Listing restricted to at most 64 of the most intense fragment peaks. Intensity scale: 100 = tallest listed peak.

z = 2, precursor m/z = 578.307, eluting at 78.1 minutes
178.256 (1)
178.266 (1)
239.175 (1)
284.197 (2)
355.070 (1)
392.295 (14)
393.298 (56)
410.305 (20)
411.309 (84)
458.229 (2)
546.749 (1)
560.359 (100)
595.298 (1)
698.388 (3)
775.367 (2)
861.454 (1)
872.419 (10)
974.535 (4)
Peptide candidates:
1) VALPPGYYLY - probable, 90%
Calculated mass: 1154.6012 Da; Matched intensity: 8%; Bond coverage: 5 of 9; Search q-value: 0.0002; Source protein: Transmembrane protein 186 (TMEM186, Q96B77); Protein positions: 84-93; Taxon: Homo sapiens; Measured neutral mass: 1154.599 Da
Marked peaks: b3 284.197; y3 458.229; b7 698.388; y6 775.367; b8 861.454; y7 872.419; b9 974.535

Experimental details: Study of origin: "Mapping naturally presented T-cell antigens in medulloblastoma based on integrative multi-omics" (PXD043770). Origin (species): Homo sapiens. Sample details: material: brain tumor tissue; clinical group: medulloblastoma; extract: HLA class I immunoprecipitation (W6/32). The peptides were measured without protease digestion. Fragmentation was carried out by CID, with Orbitrap Fusion Lumos as the instrument.